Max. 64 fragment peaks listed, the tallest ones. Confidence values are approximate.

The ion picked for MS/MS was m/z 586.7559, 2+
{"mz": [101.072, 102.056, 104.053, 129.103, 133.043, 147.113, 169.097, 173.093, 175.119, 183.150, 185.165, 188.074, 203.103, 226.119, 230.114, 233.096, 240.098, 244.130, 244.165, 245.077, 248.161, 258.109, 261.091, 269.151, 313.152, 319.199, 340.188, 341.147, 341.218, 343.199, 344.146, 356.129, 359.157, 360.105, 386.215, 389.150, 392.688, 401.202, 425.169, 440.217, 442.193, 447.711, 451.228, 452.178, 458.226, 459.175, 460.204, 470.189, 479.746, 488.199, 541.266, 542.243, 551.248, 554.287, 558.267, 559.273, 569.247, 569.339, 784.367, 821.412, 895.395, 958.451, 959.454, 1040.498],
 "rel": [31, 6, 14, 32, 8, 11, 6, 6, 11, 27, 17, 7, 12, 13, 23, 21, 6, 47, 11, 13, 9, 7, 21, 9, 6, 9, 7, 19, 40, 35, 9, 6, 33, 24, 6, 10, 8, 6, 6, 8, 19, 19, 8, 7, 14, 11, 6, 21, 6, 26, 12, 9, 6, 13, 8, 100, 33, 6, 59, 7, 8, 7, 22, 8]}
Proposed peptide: MEQPEGC(cam)PPK
Conf.: 99%
Mods: carbamidomethylation on C7 | Elemental formula: C48H77N13O17S2 | Calculated mass: 1171.5002 Da | Bond coverage: 6 of 9 | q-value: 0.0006
Matched peaks:
101.072: Imm-Q
102.056: Imm-E
104.053: Imm-M
129.103: y1-H2O
133.043: Imm-C(cam)
147.113: y1
233.096: a2
244.165: y2
261.091: b2
341.218: y3
389.150: b3
392.688: y7++
447.711: y8-H2O++
558.267: y5
784.367: y7
895.395: y8-NH3

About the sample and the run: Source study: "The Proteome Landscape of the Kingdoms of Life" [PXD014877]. The sample: organism: Gallus gallus; fraction: high-pH fraction 7. Digest: trypsin. Precursors were fragmented using HCD; instrument: Q Exactive.